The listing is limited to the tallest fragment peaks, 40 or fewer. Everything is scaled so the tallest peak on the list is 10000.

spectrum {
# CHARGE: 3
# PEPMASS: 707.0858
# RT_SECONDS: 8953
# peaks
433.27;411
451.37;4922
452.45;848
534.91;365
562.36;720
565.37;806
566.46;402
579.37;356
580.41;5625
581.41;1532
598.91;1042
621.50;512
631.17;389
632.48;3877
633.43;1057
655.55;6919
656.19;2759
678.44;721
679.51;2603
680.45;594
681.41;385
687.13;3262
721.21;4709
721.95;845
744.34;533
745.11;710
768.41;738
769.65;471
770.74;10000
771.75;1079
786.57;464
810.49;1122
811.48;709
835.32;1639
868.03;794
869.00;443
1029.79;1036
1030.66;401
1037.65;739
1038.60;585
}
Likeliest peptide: [+304.2071]-DVIPPLEQLMVEK[+304.2071] [fairly high]
Molecular formula: C84[13C]14H165N17[15N]4O27S | Calculated monoisotopic mass: 2118.2256 Da | Matched intensity: 77% | Bond coverage: 7 of 12 | From protein: Rho GTPase-activating protein 15 (ARHGAP15, Q53QZ3) | Location: 70-82 | Species: Homo sapiens | Measured neutral mass: 2118.236 Da | Order taken from the database: D1-I3, P4-E7
Marked peaks:
m/z 433.27: y1-H2O
m/z 451.37: y1
m/z 452.45: y1+i
m/z 534.91: b7(2+)
m/z 562.36: y2-H2O
m/z 580.41: y2
m/z 581.41: y2+i
m/z 598.91: b8(2+)
m/z 632.48: b3
m/z 633.43: b3+i
m/z 655.55: b9(2+)
m/z 679.51: y3
m/z 680.45: y3+i
m/z 687.13: y9-H2O(2+)
m/z 721.21: b10(2+)
m/z 770.74: b11(2+)
m/z 810.49: y4
m/z 811.48: y4+i
m/z 835.32: b12(2+)

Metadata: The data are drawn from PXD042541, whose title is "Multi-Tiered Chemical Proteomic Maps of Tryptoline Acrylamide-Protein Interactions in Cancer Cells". The sample comes from Homo sapiens. Sample details: strain: Ramos; material: cells. The sample was digested using trypsin. The peptide ions were fragmented by CID. Fragment tolerance: 0.5 m/z.